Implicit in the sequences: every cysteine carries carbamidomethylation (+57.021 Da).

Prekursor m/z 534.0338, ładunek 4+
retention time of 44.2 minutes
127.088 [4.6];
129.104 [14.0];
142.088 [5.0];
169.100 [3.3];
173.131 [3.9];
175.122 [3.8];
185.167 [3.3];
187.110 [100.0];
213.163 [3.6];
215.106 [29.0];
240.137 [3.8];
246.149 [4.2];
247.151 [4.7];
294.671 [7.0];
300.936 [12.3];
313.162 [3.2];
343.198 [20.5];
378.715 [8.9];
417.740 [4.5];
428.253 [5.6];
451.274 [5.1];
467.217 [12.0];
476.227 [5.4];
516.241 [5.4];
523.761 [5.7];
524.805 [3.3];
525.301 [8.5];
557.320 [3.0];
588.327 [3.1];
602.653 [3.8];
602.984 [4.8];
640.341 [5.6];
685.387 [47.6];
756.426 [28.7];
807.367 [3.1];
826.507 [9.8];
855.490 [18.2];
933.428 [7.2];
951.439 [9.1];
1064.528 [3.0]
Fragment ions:
m/z 169.100: int AP
m/z 175.122: y1
m/z 185.167: int VL-CO
m/z 187.110: a2
m/z 213.163: int VL
m/z 215.106: b2
m/z 294.671: y4 2+
m/z 343.198: y5 2+
m/z 378.715: y6 2+
m/z 428.253: y7 2+
m/z 451.274: y3
m/z 467.217: b9-NH3 2+
m/z 588.327: y4
m/z 602.653: y17 3+
m/z 602.984: y17 3+ iso1
m/z 640.341: y18 3+
m/z 685.387: y5
m/z 756.426: y6
m/z 855.490: y7
m/z 933.428: b9-NH3
Plausible peptides:
- DVLGDHANQAGSLVAPHYLR - 90%
Calculated mass: 2132.0763 Da; Precursor error: +13.9 ppm; Explained intensity: 73%; Backbone bonds with an ion: 8 of 19; Protein match: Alanine--tRNA ligase (alaS, A0AAW8RDL1); Protein positions: 581-600; Residues the ladder does not order: D1-V2, G4-L13, Y18-L19

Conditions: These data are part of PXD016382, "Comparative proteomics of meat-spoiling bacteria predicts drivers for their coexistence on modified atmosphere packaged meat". Recorded for this sample: material: bacterial cells; medium: meat simulation medium; time: exponential growth phase. Protein digestion was performed with trypsin. Fragmentation: HCD; instrument: Q Exactive HF-X.